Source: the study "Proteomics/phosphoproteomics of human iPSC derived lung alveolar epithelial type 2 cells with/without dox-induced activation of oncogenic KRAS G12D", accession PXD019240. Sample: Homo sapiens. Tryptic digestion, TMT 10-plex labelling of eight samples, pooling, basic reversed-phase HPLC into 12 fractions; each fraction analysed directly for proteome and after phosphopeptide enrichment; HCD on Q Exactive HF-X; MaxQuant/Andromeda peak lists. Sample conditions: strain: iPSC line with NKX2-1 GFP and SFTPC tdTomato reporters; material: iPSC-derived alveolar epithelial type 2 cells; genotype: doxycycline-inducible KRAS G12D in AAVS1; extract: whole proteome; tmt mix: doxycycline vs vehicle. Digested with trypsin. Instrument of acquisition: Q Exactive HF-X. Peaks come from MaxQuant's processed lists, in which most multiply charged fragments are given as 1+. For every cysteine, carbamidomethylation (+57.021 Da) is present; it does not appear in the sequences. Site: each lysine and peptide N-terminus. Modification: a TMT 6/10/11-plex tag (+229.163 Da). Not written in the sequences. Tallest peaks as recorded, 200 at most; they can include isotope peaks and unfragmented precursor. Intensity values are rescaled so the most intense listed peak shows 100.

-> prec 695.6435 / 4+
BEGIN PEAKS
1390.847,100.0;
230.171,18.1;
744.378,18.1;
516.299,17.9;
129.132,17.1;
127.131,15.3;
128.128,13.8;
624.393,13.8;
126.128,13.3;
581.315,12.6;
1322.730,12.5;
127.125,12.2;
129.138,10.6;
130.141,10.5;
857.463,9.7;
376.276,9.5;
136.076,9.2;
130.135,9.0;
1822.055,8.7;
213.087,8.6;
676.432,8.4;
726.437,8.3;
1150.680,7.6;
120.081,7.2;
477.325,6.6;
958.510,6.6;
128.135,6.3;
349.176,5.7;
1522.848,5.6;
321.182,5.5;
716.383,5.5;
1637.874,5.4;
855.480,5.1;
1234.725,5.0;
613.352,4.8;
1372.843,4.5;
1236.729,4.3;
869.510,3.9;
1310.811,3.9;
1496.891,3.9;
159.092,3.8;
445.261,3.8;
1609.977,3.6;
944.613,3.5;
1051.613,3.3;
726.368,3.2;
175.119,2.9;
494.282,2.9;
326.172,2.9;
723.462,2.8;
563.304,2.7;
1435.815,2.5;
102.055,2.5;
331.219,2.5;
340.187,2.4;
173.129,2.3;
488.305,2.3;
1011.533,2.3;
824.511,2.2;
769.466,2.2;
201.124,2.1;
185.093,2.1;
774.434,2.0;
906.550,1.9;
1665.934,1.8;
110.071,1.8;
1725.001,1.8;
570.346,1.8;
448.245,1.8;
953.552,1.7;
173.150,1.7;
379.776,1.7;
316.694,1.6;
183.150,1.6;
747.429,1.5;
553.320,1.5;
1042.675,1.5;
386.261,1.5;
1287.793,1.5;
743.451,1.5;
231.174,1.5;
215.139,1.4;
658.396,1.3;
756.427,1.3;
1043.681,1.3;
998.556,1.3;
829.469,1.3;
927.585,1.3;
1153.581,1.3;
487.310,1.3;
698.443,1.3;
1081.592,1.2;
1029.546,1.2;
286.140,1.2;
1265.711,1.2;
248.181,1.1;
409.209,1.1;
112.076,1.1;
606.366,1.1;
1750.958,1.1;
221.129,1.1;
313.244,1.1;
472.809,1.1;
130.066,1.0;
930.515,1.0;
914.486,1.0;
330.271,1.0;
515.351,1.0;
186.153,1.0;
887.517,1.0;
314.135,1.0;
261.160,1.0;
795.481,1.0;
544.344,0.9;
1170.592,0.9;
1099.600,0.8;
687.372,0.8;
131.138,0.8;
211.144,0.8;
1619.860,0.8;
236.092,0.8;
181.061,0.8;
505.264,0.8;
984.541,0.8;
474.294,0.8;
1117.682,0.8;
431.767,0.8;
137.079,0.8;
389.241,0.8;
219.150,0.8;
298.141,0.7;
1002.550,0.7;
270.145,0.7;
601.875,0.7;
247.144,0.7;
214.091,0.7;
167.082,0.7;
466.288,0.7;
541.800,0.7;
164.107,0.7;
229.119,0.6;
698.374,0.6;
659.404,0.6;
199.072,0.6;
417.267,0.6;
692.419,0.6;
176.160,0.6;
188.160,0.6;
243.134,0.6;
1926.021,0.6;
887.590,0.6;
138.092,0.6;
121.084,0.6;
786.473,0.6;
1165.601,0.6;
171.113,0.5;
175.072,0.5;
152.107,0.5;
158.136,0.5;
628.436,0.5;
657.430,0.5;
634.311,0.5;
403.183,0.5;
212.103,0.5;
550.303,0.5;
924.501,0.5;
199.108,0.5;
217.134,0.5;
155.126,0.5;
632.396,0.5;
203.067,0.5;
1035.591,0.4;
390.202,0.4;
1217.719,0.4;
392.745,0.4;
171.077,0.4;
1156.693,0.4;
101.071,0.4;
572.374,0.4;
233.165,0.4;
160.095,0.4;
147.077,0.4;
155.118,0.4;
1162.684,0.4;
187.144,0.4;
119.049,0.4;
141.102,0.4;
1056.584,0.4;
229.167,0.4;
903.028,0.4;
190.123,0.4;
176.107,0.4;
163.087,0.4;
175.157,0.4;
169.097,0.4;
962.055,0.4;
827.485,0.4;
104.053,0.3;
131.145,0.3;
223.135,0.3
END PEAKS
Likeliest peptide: TYSYLTPDLWKETVFTK (99%)
Calculated mass: 2778.5453 Da; Precursor error: -0.1 ppm; Intensity explained: 46%; Bond coverage: 16 of 16; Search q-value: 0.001; Source protein: Small ribosomal subunit protein uS5 (RPS2, P15880); Organism: Homo sapiens; Observed mass: 2778.545 Da; Order not shown by the fragments: none
Fragment ions:
102.055  E immonium
120.081  F immonium
121.084  F immonium M+1
126.128  tag reporter
127.125  tag reporter
127.131  tag reporter
128.128  tag reporter
128.135  tag reporter
129.132  tag reporter
129.138  tag reporter
130.135  tag reporter
130.141  tag reporter
131.138  tag reporter
131.145  tag reporter
136.076  Y immonium
137.079  Y immonium M+1
159.092  W immonium
160.095  W immonium M+1
230.171  tag ion
231.174  tag ion M+1
314.135  int(TPD)
326.172  int(PDL)
331.219  b1
376.276  y1
466.288  a2
477.325  y2
494.282  b2
553.320  a3
563.304  b3-H2O
581.315  b3
624.393  y3
657.430  int(LWK)
716.383  a4
723.462  y4
726.368  b4-H2O
744.378  b4
774.434  int(WKET)
786.473  int(LWKE)
824.511  y5
829.469  a5
857.463  b5
869.510  int(PDLWK)
930.515  a6
953.552  y6
958.510  b6
962.055  y12(2+)
998.556  int(PDLWKE)
1170.592  b8
1310.811  y7
1496.891  y8
1609.977  y9
1725.001  y10
1822.055  y11